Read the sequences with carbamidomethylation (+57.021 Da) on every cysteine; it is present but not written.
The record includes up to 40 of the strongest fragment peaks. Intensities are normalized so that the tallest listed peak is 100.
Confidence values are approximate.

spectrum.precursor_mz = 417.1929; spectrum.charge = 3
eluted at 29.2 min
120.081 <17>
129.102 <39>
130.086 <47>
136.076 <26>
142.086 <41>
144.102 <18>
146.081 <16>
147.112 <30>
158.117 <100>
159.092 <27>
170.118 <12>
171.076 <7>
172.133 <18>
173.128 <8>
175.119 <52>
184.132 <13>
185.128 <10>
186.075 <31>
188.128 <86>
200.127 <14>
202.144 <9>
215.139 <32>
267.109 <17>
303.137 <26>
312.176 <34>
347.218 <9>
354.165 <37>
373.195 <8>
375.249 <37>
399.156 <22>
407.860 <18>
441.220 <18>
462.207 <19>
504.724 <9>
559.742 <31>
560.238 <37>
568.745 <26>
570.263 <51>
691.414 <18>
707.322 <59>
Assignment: IQN[Deamidated]WHEEHR
Match probability: 65%
Could also be: IQ[Deamidated]NWHEEHR (30%)
Localization is not certain.
Neutral mass: 1248.557 Da
Fragment assignments, assuming the first: 175.12 [y1]; 312.18 [y2]; 441.22 [y3]; 570.26 [y4]; 707.32 [y5]; 354.17 [y5^2]; 568.75 [y8^2]; 559.74 [y8-H2O^2]; 560.24 [y8-NH3^2]; 159.09 [W immonium]

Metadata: Organism of origin: Homo sapiens. Proteins were subjected to digestion with trypsin. Ions fragmented via HCD.